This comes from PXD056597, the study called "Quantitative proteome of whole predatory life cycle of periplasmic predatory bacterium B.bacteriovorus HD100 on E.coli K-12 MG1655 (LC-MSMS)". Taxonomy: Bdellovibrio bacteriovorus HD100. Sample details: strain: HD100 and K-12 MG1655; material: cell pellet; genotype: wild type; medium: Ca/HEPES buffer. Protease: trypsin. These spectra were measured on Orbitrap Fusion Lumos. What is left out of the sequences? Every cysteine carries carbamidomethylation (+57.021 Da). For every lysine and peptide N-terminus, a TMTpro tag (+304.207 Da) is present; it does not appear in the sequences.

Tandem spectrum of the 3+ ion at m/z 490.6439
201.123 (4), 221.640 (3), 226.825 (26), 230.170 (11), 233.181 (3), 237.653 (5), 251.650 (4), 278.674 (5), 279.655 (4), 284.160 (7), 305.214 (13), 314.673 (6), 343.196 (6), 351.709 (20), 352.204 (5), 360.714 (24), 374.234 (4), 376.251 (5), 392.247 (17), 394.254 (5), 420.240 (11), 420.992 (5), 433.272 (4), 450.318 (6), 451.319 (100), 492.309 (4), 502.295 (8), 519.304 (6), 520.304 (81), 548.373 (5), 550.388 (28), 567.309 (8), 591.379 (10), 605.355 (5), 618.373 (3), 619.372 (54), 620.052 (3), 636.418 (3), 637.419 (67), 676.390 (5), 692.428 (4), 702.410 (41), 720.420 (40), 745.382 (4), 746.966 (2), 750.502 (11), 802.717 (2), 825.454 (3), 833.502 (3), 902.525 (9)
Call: SQVTISVK
Confidence: almost certain
Lower-ranked matches: n/a
Modified residues: only the fixed ones
Elemental formula: C53[13C]14H118N12[15N]4O19
Precursor mass error: -0.8 ppm
Intensity explained: 70%
Bond coverage: 7 of 7
Protein's organism: Bdellovibrio bacteriovorus
Order taken from the database: none
Matched peaks:
VT internal	201.123
intact tag	305.214
b(1)	392.247
y(1)	451.319
a(2)	492.309
b(2)-H2O	502.295
b(2)	520.304
y(2)	550.388
a(3)	591.379
b(3)	619.372
y(3)	637.419
a(4)	692.428
b(4)-H2O	702.410
b(4)	720.420
y(4)	750.502
b(5)	833.502
b(6)-H2O	902.525